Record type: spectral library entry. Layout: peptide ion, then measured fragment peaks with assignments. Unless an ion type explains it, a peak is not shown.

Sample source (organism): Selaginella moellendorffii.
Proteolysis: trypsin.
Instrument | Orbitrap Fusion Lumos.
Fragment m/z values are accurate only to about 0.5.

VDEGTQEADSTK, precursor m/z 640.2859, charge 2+
335.34/8 y3,502.36/15 b5,521.30/12 y5,533.38/20 y10 2+,591.09/23 y11 2+,631.11/100 precursor-H2O 2+,
759.30/25 b7,760.36/13 b7 iso1,778.58/18 y7,830.62/9 b8,936.72/37 y9
Estimated confidence: 99%

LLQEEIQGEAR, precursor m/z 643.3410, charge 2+
432.26/44 y4,484.45/14 b4,530.51/96 y9 2+,560.38/47 y5,587.21/20 y10 2+,613.38/34 b5,
614.54/16 b5 iso1,634.64/100 precursor-H2O 2+,673.54/31 y6,726.62/31 b6,727.52/16 b6 iso1,802.66/16 y7,
854.71/51 b7,931.67/51 y8,932.72/19 y8 iso1,1040.65/15 b9,1059.73/30 y9,1060.81/14 y9 iso1
Estimated confidence: 99%